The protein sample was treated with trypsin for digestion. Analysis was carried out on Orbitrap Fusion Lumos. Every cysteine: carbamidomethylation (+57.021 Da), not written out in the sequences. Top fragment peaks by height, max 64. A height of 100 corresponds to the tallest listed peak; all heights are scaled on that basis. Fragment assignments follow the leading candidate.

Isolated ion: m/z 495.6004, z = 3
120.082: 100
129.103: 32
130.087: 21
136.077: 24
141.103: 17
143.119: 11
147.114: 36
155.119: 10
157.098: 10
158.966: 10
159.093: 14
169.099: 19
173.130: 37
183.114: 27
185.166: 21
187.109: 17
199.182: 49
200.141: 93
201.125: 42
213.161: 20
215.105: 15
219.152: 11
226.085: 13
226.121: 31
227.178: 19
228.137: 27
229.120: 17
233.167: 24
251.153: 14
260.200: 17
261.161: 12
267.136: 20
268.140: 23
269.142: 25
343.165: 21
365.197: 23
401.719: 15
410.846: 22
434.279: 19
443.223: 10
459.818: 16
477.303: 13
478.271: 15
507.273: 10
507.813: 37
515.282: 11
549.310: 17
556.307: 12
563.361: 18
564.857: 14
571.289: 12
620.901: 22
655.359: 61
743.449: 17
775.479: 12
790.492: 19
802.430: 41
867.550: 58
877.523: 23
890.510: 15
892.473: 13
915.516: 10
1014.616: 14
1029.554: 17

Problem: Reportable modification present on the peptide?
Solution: No modifications to list.

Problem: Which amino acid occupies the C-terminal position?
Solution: Lysine, i.e. K.

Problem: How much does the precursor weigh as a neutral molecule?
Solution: First m/z − 1.00728, then × 3: 1483.779 Da.

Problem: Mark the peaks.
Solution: 147.114 y1 +K; 260.200 y2 +I; 655.359 y6; 802.430 y7 +F; 401.719 y7^2; 915.516 y8 +L; 1029.554 y9 +N; 515.282 y9^2; 228.137 b2 +NL; 129.103 y1-H2O; 130.087 y1-NH3; 571.289 y10-NH3^2; 200.141 a2; 343.165 int VEN; 120.082 imm. F

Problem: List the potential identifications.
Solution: NLVENLFSNGHIK 99%

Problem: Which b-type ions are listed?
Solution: b2.

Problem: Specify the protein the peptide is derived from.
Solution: Activating signal cointegrator 1 complex subunit 3 (ASCC3, Q8N3C0), residues 792 to 804.

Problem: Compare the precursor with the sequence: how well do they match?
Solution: The calculated m/z is 495.6001, so the error is +0.7 ppm.

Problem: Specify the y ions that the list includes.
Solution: y1, y2, y6, y7, y8 and y9.